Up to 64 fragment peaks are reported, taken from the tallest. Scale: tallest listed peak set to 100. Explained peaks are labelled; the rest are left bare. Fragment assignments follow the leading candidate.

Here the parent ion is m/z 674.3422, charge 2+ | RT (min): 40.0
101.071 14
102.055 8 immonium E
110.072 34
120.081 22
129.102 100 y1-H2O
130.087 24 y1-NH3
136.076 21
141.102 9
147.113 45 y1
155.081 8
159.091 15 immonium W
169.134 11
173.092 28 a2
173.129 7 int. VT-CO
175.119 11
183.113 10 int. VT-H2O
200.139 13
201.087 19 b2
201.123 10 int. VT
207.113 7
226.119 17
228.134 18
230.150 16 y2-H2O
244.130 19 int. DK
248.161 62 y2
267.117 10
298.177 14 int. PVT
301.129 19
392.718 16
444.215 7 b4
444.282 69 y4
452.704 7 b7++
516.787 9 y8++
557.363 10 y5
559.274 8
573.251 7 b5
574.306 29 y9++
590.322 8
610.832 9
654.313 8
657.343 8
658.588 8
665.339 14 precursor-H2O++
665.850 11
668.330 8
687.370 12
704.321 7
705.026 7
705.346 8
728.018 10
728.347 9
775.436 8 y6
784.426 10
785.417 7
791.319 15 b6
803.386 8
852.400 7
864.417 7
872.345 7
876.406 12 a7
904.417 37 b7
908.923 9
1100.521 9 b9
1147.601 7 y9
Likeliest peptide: AEDKEW[Dioxidation]IPVTK - 0.90
Mods: dioxidation on W6 | Chemical formula: C60H94N14O21 | Theoretical neutral mass: 1346.6718 Da | Backbone bonds with an ion: 8 of 10 | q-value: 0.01 | From protein: Small ribosomal subunit protein uS5 (Rps2, P25444) | Protein positions: 55-65 | Taxon: Mus musculus | Neutral mass: 1346.670 Da | Residues the ladder does not order: A1-E2, P8-V9

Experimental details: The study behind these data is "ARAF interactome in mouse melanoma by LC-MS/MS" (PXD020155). Taxon: Mus musculus. Recorded for this sample: strain: NRAS-mutated mouse melanoma cells; material: cultured melanoma cells; medium: HAM F-12 with 10% fetal bovine serum; extract: anti-ARAF immunoprecipitation, on-bead tryptic digest. Proteolysis: trypsin. Instrument: Q Exactive HF-X (fragmentation by HCD).